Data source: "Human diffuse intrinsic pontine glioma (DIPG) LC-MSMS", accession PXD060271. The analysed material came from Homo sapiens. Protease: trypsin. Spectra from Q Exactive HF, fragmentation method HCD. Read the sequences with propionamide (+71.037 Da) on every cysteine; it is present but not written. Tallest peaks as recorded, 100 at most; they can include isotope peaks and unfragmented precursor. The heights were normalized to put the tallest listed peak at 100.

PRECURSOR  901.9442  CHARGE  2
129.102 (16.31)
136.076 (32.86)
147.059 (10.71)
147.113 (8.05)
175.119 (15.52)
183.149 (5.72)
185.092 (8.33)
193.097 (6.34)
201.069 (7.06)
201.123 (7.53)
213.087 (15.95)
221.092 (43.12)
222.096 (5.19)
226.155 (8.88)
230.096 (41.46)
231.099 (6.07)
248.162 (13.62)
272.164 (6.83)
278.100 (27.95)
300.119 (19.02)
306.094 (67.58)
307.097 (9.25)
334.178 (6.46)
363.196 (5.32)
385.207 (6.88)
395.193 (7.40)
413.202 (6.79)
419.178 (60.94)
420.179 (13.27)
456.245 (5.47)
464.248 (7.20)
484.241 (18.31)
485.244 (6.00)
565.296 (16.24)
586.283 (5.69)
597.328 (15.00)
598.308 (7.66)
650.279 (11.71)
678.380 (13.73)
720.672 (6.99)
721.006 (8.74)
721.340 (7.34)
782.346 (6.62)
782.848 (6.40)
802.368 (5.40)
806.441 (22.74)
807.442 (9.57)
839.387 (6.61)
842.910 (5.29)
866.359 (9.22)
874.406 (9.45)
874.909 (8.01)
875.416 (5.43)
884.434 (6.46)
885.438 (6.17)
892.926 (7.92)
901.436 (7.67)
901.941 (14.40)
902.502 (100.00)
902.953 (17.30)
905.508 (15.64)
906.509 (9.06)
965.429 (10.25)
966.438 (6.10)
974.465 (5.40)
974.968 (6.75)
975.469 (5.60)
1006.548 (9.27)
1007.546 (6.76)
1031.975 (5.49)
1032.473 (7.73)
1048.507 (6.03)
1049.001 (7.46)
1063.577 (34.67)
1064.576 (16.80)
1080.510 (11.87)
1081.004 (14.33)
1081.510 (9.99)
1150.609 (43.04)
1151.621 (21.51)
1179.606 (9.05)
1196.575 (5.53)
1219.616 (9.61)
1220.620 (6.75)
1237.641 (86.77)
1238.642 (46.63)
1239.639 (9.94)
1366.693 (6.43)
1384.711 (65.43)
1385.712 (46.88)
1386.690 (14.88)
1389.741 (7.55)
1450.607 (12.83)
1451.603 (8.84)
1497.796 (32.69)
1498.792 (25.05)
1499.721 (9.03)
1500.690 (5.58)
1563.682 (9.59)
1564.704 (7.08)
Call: CMLFSSGTVQLTTTSR
Match confidence: very strong, 99%
Other candidates: none found
PTMs: only the fixed ones; Mass error: +2.0 ppm; Bonds covered: 13 of 15; From protein: PHD finger protein 6 (PHF6, Q8IWS0); Protein positions: 242-257; Organism: Homo sapiens; Neutral mass: 1801.874 Da; Residues whose order the peaks leave open: C1-M2, T14-S15
Peak identities: 147.059: a1 | 175.119: y1 | 201.123: int TV | 278.100: a2 | 306.094: b2 | 307.097: b2 13C | 363.196: y3 | 419.178: b3 | 420.179: b3 13C | 464.248: y4 | 565.296: y5 | 678.380: y6 | 806.441: y7 | 807.442: y7 13C | 901.941: precursor++ | 905.508: y8 | 906.509: y8 13C | 1006.548: y9 | 1007.546: y9 13C | 1063.577: y10 | 1064.576: y10 13C | 1150.609: y11 | 1151.621: y11 13C | 1237.641: y12 | 1238.642: y12 13C | 1239.639: y12 13C2 | 1366.693: y13-H2O | 1384.711: y13 | 1385.712: y13 13C | 1497.796: y14 | 1498.792: y14 13C